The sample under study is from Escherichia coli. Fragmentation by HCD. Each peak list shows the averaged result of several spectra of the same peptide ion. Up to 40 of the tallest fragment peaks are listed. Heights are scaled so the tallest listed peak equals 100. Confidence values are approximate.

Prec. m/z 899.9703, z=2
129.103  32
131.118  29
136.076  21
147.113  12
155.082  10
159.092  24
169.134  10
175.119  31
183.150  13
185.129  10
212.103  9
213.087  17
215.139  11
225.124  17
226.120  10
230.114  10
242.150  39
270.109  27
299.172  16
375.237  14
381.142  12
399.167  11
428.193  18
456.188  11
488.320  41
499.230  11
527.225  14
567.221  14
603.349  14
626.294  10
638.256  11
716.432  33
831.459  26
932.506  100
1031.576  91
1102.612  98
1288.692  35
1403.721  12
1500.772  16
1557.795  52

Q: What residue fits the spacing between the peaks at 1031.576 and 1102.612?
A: The residue matching the gap of 71.036 is alanine (A), residue mass 71.037.

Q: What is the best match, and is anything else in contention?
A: LQGPDWAVTDLDLSLR
Est. probability: 0.99

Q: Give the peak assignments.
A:
155.08 → internal GP
159.09 → W immonium
175.12 → y1
213.09 → internal PD
225.12 → b2-17
242.15 → b2
270.11 → internal GPD
299.17 → b3
375.24 → y3
399.17 → internal PDW
456.19 → internal GPDW
488.32 → y4
603.35 → y5
716.43 → y6
831.46 → y7
932.51 → y8
1031.58 → y9
1102.61 → y10
1288.69 → y11
1403.72 → y12
1500.77 → y13
1557.80 → y14

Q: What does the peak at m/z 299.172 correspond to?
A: The signal at m/z 299.172 is annotated b3: the first 3 residues (LQG), charge 1+.

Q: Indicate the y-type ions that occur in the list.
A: y1, y3, y4, y5, y6, y7, y8, y9, y10, y11, y12, y13 and y14.

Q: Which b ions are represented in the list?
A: b2 and b3.

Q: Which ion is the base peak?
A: The ion observed at m/z 932.506 is y8. It represents the last 8 residues (TDLDLSLR), charge 1+.